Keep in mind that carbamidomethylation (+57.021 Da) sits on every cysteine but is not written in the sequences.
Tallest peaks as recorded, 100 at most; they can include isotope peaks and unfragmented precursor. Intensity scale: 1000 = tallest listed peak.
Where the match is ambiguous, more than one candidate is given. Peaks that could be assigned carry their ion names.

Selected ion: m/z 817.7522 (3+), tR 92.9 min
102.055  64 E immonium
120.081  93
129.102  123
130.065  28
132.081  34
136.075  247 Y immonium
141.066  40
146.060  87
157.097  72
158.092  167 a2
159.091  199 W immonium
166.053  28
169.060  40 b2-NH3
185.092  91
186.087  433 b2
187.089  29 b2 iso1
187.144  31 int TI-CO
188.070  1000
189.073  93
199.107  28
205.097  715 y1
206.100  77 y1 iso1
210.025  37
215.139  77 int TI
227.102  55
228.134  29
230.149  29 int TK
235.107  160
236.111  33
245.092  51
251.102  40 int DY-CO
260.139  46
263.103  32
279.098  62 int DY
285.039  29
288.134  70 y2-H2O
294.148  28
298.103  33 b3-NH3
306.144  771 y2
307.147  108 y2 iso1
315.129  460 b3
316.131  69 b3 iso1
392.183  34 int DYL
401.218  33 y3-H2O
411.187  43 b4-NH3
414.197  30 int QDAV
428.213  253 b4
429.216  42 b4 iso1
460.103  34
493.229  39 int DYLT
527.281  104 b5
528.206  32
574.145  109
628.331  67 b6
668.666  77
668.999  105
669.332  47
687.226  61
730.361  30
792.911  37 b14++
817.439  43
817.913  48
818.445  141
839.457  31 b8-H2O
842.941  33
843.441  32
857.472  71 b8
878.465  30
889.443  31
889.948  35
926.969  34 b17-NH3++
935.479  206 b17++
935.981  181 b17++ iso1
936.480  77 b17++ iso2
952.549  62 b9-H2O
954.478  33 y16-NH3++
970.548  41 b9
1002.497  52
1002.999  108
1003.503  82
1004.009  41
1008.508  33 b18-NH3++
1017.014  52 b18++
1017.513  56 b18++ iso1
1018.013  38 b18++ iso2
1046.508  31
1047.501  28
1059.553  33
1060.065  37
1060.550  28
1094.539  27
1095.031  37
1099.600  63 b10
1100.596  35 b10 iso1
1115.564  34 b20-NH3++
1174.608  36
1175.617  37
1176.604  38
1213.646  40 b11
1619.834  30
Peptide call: NAEIVTKTIENKQDAVDYLTW 99%
Chemical formula: C109H171N27O37
Mass error: +0.8 ppm
Cleavages seen: 14 of 20
Protein's organism: Homo sapiens

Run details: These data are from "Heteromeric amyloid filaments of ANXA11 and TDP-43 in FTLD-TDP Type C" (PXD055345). The sample analysed here came from Homo sapiens. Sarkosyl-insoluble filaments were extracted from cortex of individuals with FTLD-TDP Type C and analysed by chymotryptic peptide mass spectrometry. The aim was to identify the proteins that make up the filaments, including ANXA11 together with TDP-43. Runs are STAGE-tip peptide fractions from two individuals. The sample: material: prefrontal cortex, sarkosyl-insoluble filament extract; clinical group: FTLD-TDP type C; extract: sarkosyl-insoluble, chymotrypsin digest; fraction: 4. Proteins were subjected to digestion with chymotrypsin. The instrument in this experiment was Q Exactive Plus; ions were fragmented by HCD.